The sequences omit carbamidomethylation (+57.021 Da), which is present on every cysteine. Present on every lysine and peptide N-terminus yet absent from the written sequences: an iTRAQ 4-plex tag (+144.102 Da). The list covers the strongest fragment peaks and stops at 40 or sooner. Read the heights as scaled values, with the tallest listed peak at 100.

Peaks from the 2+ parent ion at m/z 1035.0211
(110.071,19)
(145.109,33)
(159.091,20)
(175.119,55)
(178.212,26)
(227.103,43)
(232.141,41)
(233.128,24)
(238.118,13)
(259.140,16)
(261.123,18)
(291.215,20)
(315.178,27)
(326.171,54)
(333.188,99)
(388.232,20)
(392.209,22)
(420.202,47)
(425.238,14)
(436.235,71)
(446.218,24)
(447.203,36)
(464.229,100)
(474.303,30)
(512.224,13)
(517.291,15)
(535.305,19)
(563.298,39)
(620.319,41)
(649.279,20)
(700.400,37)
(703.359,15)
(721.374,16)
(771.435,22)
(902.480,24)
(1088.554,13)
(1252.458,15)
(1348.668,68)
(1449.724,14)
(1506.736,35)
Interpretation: STMVGTPYWMAPEVVTR
Est. probability: 0.99
Modifications: only the fixed ones
Formula: C90[13C]3H145N22[15N]O26S2
Calculated mass: 2068.0244 Da
Share of listed intensity explained: 82%
Precursor neutral mass: 2068.028 Da
Order taken from the database: P7-Y8, P12-E13, V14-T16
Fragment ions: 145.11 intact tag | 159.09 Imm-W | 175.12 y1 | 227.10 int(PE) | 232.14 b1 | 233.13 int(PY-CO) | 259.14 y2-NH3 | 261.12 int(PY) | 315.18 b2-H2O | 326.17 int(PEV) | 333.19 b2 | 425.24 int(PEVV) | 436.24 a3 | 446.22 b3-H2O | 447.20 int(PYW) | 464.23 b3 | 474.30 y4 | 535.31 a4 | 563.30 b4 | 620.32 b5 | 649.28 int(PYWMA) | 700.40 y6 | 703.36 b6-H2O | 771.44 y7 | 902.48 y8 | 1088.55 y9 | 1348.67 y11 | 1449.72 y12 | 1506.74 y13

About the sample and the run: The sample under study is from Mus musculus. The peptides come from proteins digested with trypsin. Mass spectrometer used: Q Exactive.